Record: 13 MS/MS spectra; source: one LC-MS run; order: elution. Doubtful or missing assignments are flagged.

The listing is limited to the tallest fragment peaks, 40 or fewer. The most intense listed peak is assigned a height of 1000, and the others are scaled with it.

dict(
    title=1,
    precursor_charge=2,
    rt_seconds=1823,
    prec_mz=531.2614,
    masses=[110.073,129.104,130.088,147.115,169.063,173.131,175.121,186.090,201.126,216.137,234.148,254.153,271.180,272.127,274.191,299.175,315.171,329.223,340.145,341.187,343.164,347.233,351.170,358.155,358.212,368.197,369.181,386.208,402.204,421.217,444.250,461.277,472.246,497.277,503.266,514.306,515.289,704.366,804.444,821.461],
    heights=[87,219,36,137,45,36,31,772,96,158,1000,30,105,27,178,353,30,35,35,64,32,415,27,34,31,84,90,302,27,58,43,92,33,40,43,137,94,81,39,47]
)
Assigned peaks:
y_1 +R 175.12
y_2 +V 274.19
y_6 704.37
y_7²⁺ +H 421.22
b_3 +GYH 358.16
b_3-H2O 340.15
imm. H 110.07
Ranking:
1. GYHSLDDVR - 90%
Calculated mass: 1060.4938 Da
Observed mass: 1060.508 Da

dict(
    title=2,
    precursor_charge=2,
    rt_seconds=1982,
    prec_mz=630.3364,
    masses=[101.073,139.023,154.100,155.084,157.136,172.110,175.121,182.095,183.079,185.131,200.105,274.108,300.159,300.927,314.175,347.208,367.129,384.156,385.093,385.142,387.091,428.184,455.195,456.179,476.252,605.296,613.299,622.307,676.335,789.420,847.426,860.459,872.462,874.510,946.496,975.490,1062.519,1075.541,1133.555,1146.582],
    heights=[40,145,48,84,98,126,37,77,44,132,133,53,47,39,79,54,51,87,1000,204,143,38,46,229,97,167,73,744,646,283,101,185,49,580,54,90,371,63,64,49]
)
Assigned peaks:
y_7 847.43
y_8 +V 946.50
y_9 +E 1075.54
y_10 +A 1146.58
b_2 +IA 185.13
b_3 +E 314.18
a_2 157.14
imm. Q 101.07
Ranking:
1. IAEVTNEVEQK - 90%
Calculated mass: 1258.6405 Da
Observed mass: 1258.658 Da
Further peaks fit a co-eluting peptide: QASDAIAEEATR (2+, m/z 631.31): y_1 175.12, b_2 200.11, y_3 347.21, y_4 476.25, y_5 605.30, y_6 676.34, y_7 789.42, y_8 860.46, y_9 975.49, y_10 1062.52, y_11 1133.56

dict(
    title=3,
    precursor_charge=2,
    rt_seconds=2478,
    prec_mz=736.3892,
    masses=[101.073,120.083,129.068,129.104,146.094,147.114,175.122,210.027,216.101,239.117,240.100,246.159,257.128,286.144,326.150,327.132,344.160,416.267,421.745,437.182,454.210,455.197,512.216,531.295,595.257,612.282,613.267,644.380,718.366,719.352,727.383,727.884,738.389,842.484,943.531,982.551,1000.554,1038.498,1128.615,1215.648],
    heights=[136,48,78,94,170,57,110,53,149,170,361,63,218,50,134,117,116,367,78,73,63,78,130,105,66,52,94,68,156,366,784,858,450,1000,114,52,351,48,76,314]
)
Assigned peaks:
y_1 +R 175.12
y_2 +A 246.16
y_4 +GL 416.27
y_5 +D 531.30
y_6 +L 644.38
y_8 +PT 842.48
y_8²⁺ 421.75
y_9 +T 943.53
y_10 +G 1000.55
y_11 +Q 1128.62
y_12 +S 1215.65
b_2 +QQ 257.13
b_3 +S 344.16
y_10-H2O 982.55
b_2-H2O 239.12
b_2-NH3 240.10
b_3-H2O 326.15
b_3-NH3 327.13
b_4-H2O 454.21
b_4-NH3 455.20
b_5-NH3 512.22
b_6-H2O 612.28
b_6-NH3 613.27
b_10-H2O 1038.50
a_1 101.07
precursor-H2O²⁺ 727.38
internal-QS 216.10
internal-LDG 286.14
precursor-H2O²⁺ isotope 727.88
Ranking:
1. QQSQGTPTLDGLAR - 99%
Calculated mass: 1470.7427 Da
Observed mass: 1470.764 Da

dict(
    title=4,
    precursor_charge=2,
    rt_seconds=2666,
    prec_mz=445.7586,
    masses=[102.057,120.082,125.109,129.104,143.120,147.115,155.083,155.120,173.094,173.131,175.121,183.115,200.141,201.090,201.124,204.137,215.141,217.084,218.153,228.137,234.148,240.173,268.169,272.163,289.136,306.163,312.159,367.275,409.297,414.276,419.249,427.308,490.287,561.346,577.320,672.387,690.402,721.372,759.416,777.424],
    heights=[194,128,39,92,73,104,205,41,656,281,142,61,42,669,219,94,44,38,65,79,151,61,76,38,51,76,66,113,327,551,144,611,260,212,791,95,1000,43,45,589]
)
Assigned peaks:
y_1 +K 147.12
y_4 +PGI 414.28
y_5 +F 561.35
y_7 +SE 777.42
b_2 +LS 201.12
y_1-H2O 129.10
y_7-H2O 759.42
b_2-H2O 183.12
b_3-H2O 312.16
a_2 173.13
internal-PGI 268.17
imm. E 102.06
imm. F 120.08
Ranking:
1. LSEFPGIK - 99%
Calculated mass: 889.4909 Da
Observed mass: 889.503 Da

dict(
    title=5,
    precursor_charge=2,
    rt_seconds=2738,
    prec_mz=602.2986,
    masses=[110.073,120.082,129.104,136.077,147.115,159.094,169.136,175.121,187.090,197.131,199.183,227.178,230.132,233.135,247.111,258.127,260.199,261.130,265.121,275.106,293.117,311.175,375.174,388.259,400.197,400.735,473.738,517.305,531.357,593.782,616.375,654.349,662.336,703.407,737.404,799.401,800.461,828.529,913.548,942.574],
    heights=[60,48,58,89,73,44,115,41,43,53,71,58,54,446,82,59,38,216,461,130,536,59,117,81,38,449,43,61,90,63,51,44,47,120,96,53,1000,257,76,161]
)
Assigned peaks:
y_1 +R 175.12
y_5 662.34
y_6 +H 799.40
y_7²⁺ +F 473.74
b_2 +WA 258.13
a_2 230.13
precursor-NH3²⁺ 593.78
imm. H 110.07
imm. F 120.08
imm. W 159.09
Ranking:
1. WAFHNELMR - 90%
Calculated mass: 1202.5655 Da
Observed mass: 1202.583 Da

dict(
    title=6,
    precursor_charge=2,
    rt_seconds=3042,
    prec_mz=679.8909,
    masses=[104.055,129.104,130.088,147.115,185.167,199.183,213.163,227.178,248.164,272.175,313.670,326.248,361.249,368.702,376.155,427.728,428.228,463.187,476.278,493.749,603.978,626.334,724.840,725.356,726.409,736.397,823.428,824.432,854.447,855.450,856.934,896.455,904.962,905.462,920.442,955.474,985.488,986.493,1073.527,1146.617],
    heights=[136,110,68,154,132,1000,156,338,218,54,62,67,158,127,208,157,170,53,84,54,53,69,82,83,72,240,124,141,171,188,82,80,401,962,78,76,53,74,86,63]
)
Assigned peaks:
y_1 +K 147.12
y_8 920.44
y_10 +LL 1146.62
b_2 +IV 213.16
b_3 +L 326.25
y_1-H2O 129.10
y_1-NH3 130.09
a_2 185.17
Ranking:
1. IVLLNSITDNEK - 90%
Calculated mass: 1357.7453 Da
Observed mass: 1357.767 Da

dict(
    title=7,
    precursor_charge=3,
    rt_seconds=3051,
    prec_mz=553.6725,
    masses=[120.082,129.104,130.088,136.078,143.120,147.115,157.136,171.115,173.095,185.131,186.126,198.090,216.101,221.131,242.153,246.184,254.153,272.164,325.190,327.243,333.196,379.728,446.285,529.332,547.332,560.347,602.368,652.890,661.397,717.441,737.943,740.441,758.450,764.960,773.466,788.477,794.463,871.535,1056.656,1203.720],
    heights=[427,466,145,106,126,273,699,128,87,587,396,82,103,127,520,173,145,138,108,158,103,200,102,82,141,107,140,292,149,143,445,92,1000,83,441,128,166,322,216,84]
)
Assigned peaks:
y_1 +K 147.12
y_2 +V 246.18
y_6 560.35
y_7 +T 661.40
y_8 +P 758.45
y_8²⁺ 379.73
y_9 +L 871.54
y_11 +GK 1056.66
y_12 +F 1203.72
y_12²⁺ 602.37
y_13²⁺ +T 652.89
y_15²⁺ +GL 737.94
y_16²⁺ +A 773.47
b_2 +IA 185.13
b_3 +G 242.15
b_8 788.48
y_1-H2O 129.10
y_1-NH3 130.09
y_3-H2O 327.24
y_6-NH3²⁺ 272.16
y_8-H2O 740.44
a_2 157.14
internal-GL-CO 143.12
internal-GL 171.12
internal-GK 186.13
internal-TGG-H2O 198.09
internal-TGG 216.10
internal-FGK 333.20
internal-FGKL 446.29
imm. F 120.08
Ranking:
1. IAGLTFGKLPTGGTVVK - 99%
Calculated mass: 1657.9767 Da
Observed mass: 1657.996 Da

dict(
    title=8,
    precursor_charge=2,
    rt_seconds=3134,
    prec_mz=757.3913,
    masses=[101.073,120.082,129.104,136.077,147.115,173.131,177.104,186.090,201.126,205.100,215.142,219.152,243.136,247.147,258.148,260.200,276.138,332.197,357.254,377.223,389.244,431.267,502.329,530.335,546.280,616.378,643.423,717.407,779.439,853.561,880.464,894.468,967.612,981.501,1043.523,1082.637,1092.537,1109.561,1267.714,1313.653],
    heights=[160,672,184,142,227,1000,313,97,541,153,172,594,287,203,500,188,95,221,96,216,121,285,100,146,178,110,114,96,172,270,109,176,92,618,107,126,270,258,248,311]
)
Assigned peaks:
y_1 +K 147.12
y_2 +L 260.20
y_3 +E 389.24
y_4 +L 502.33
y_5 +N 616.38
y_6 +Y 779.44
y_7 +D 894.47
y_8 +S 981.50
y_9 +Q 1109.56
y_11 +GF 1313.65
b_2 +SL 201.13
b_3 +G 258.15
y_1-H2O 129.10
y_9-NH3 1092.54
y_9-H2O²⁺ 546.28
a_2 173.13
internal-GF-CO 177.10
internal-GF 205.10
internal-LE-CO 215.14
internal-LE 243.14
internal-FQ 276.14
imm. Q 101.07
imm. F 120.08
imm. Y 136.08
Ranking:
1. SLGFQSDYNLELK - 99%
Calculated mass: 1512.7460 Da
Observed mass: 1512.768 Da
Further peaks fit a co-eluting peptide: FVGQDNPILVVANK (2+, m/z 757.43): b_2 247.15, y_3 332.20, y_4 431.27, y_5 530.34, y_6 643.42, y_8 853.56, y_9 967.61, y_10 1082.64, y_12 1267.71

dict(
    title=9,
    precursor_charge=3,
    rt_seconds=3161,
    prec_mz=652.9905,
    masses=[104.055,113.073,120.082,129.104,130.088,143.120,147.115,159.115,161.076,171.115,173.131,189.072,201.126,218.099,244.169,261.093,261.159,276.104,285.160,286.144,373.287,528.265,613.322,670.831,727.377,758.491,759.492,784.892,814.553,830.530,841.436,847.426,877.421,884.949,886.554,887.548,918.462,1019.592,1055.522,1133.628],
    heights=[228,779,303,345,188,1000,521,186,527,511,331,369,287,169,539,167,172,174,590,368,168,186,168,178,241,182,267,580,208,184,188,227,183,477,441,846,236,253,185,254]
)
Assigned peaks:
y_1 +K 147.12
y_3 +GG 261.16
y_9 847.43
y_10 +A 918.46
y_11 +H 1055.52
y_11²⁺ 528.27
y_13²⁺ +GL 613.32
y_14²⁺ +D 670.83
y_15²⁺ +L 727.38
y_16²⁺ +D 784.89
y_17²⁺ +L 841.44
y_18²⁺ +S 884.95
b_2 +GM 189.07
b_3 +S 276.10
b_18²⁺ 877.42
y_1-H2O 129.10
y_1-NH3 130.09
a_2 161.08
internal-LDG 286.14
imm. M 104.06
Ranking:
1. GMSLDLDGLHAGIEASEGGK - 70%
2. GMSLDIDGLHAGIEASEGGK - 25%
Mass alone cannot separate the I and L versions.
Observed mass: 1955.950 Da

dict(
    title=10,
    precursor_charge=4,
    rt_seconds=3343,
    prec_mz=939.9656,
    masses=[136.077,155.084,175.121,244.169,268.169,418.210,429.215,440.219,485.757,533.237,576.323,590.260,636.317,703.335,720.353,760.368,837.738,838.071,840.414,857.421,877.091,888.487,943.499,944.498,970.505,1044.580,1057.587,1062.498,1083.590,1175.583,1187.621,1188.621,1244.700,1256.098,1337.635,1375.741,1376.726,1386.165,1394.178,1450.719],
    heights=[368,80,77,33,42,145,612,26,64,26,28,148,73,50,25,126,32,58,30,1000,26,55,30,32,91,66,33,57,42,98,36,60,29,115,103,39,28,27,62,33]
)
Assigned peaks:
y_1 +R 175.12
y_4 +AGD 418.21
y_5 +D 533.24
y_6 +G 590.26
y_8 +GL 760.37
y_9 +P 857.42
y_9²⁺ 429.22
y_10 +I 970.51
y_10²⁺ 485.76
y_11 +I 1083.59
b_6 636.32
b_10 1062.50
b_11 +I 1175.58
b_13²⁺ +YT 720.35
b_24²⁺ 1256.10
b_24³⁺ 837.74
b_25²⁺ +Y 1337.64
b_26²⁺ +I 1394.18
b_27²⁺ +I 1450.72
b_16-NH3²⁺ 840.41
internal-PG 155.08
internal-IPG 268.17
internal-PGLGD 440.22
internal-PDVDIY 703.34
imm. Y 136.08
b_24³⁺ isotope 838.07
Ranking:
1. AVQEAHPDVDIYTGSLDDGLDKNGYIIPGLGDAGDR - 90%
Calculated mass: 3755.7915 Da
Observed mass: 3755.833 Da
Further peaks fit a co-eluting peptide: SIM[Oxidation]GVMSLGVGQGADVTIK (2+, m/z 940.00): y_9 888.49, y_11 1044.58, y_13 1244.70, y_14 1375.74

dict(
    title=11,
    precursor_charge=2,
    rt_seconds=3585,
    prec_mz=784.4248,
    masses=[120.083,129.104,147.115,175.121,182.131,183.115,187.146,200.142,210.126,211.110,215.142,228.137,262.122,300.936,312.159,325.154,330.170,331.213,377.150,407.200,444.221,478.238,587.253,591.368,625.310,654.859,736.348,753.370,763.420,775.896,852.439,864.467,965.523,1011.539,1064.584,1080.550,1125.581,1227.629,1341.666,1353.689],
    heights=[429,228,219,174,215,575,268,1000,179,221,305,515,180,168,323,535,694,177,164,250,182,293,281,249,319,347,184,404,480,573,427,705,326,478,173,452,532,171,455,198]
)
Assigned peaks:
y_1 +R 175.12
y_3 +GV 331.21
y_5 +FL 591.37
y_7 +GD 763.42
y_8 +T 864.47
y_9 +F 1011.54
y_10 +N 1125.58
y_12 +DL 1353.69
b_2 +IT 215.14
b_3 +D 330.17
b_3-H2O 312.16
a_2 187.15
imm. F 120.08
Ranking:
1. ITDLNFTGDFLGVR - 90%
Calculated mass: 1566.8042 Da
Observed mass: 1566.835 Da
Further peaks fit a co-eluting peptide: QVNFDLVQFAMEK (2+, m/z 784.90): y_1 147.12, b_2 228.14, y_3 407.20, y_4 478.24, y_5 625.31, y_6 753.37, y_7 852.44, y_8 965.52, y_9 1080.55, y_10 1227.63, y_11 1341.67

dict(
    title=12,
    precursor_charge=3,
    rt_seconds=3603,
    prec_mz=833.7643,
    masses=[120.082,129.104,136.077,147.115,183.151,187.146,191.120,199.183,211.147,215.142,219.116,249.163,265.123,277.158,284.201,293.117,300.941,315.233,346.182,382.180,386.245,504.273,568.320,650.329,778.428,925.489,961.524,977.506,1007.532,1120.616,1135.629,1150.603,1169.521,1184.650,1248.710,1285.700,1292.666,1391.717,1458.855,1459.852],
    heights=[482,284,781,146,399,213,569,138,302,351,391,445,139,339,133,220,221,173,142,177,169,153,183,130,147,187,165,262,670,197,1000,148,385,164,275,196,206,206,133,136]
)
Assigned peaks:
y_1 +K 147.12
y_7 925.49
y_9 +PL 1135.63
y_9²⁺ 568.32
y_10 +L 1248.71
y_12 +PI 1458.86
b_2 +AF 219.12
b_3 +Y 382.18
y_1-H2O 129.10
a_2 191.12
internal-PI-CO 183.15
internal-PI 211.15
internal-YE-CO 265.12
internal-YE 293.12
internal-PLFYE 650.33
imm. F 120.08
imm. Y 136.08
y_12 isotope 1459.85
Ranking:
1. AFYESVDDNPILPLFYENPKK - 90%
Calculated mass: 2498.2369 Da
Observed mass: 2498.271 Da

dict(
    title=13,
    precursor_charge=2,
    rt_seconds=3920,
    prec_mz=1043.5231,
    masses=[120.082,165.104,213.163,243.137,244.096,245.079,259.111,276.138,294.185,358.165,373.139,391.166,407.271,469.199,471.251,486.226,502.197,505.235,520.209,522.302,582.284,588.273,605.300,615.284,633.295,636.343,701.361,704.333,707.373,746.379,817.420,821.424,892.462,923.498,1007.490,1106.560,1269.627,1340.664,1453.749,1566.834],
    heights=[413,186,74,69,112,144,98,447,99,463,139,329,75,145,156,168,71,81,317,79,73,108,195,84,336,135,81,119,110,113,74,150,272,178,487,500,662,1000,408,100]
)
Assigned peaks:
y_2 +FK 294.19
y_3 +L 407.27
y_4 +D 522.30
y_5 +N 636.34
y_6 +A 707.37
y_7 +N 821.42
y_8 +A 892.46
y_9 +D 1007.49
y_10 +V 1106.56
y_11 +Y 1269.63
y_12 +A 1340.66
y_13 +I 1453.75
y_14 +L 1566.83
b_2 +FQ 276.14
b_3 +D 391.17
b_4 +E 520.21
b_5 +L 633.30
b_6 +I 746.38
b_7 +A 817.42
b_2-NH3 259.11
b_4-H2O 502.20
b_5-H2O 615.28
a_5 605.30
internal-EL 243.14
internal-QD 244.10
internal-DE 245.08
internal-DEL 358.17
internal-QDE 373.14
internal-DELI 471.25
internal-QDEL 486.23
imm. F 120.08
Ranking:
1. FQDELIAYVDANANDLFK - 99%
Calculated mass: 2085.0055 Da
Observed mass: 2085.032 Da

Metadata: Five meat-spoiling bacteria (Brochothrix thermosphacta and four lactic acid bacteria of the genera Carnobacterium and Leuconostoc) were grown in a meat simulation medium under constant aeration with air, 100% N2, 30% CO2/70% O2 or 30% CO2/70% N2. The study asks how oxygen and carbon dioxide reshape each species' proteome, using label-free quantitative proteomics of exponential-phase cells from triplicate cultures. Sample details: material: bacterial cells; medium: meat simulation medium; time: exponential growth phase. Proteolysis was carried out with trypsin. Acquisition details: instrument Q Exactive HF-X, fragmentation HCD.